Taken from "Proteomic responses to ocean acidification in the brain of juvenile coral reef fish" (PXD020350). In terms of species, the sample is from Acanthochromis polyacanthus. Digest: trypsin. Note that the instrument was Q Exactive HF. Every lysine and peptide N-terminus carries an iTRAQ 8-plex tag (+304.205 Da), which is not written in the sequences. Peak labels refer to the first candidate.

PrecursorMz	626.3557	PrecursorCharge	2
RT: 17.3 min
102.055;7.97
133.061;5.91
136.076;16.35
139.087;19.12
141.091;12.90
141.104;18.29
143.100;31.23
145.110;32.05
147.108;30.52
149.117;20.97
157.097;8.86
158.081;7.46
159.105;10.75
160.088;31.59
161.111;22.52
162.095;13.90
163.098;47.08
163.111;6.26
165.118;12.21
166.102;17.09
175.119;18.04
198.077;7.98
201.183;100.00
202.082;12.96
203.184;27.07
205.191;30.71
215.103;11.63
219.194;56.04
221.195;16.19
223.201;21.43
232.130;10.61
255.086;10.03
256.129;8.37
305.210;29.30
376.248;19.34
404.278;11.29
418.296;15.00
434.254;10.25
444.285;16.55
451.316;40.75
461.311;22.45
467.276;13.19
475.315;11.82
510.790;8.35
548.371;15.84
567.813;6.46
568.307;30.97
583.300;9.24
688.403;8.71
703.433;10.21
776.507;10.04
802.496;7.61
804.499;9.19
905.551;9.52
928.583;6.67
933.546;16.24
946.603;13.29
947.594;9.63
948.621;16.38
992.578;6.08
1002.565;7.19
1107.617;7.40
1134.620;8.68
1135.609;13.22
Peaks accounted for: 102.06 imm(E), 215.10 y2-NH3, 232.13 y2, 305.21 cleaved tag, 461.31 b1, 467.28 b5++, 510.79 b6++, 567.81 b7++, 688.40 b3-NH3, 776.51 a4, 804.50 b4, 905.55 a5, 933.55 b5, 1002.57 b6-H2O, 1134.62 b7
First choice: RPFVESNV
Confidence: probable, 90%
Modifications: only the fixed ones | Monoisotopic mass: 1250.6926 Da | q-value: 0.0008 | Neutral mass: 1250.697 Da